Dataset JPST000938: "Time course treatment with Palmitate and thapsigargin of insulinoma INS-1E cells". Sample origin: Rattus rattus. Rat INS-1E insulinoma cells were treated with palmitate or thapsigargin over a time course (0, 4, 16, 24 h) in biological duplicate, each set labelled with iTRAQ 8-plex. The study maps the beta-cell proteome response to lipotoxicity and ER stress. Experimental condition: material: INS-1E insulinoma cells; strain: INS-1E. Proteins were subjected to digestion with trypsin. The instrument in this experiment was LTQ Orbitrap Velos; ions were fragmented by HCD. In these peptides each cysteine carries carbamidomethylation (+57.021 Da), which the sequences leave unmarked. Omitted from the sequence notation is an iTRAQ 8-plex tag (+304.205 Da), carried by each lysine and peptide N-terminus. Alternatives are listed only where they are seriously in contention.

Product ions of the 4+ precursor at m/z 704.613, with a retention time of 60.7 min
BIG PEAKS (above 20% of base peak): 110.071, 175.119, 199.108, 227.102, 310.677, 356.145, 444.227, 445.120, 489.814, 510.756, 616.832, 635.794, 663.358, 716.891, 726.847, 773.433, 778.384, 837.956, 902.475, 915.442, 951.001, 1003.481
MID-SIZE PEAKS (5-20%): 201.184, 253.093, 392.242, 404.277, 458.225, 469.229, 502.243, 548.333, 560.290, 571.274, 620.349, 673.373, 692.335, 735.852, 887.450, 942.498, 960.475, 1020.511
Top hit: SGVDDHPEELSLLVPTSDRTTSR (secure, 99%)
Modified residues: only the fixed ones; Intensity explained: 90%; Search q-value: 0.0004; Neutral mass: 2814.423 Da; Order not shown by the fragments: G2-V3, P15-D18, R19-S22
Fragment annotation:
110.071,imm(H)
175.119,y1
199.108,int PT
227.102,int PE
253.093,int DH
310.677,y5++
356.145,int PEE
392.242,b1
458.225,b6++
469.229,int PEEL
502.243,y9-NH3++
510.756,y9++
548.333,b3
560.290,y10++
571.274,b8++
616.832,y11++
620.349,y5
635.794,b9++
663.358,b4
673.373,y12++
692.335,b10++
716.891,y13++
726.847,b11-H2O++
735.852,b11++
773.433,y14++
778.384,b5
837.956,y15++
887.450,a6
902.475,y16++
915.442,b6
942.498,y17-NH3++
951.001,y17++
1003.481,y9-NH3
1020.511,y9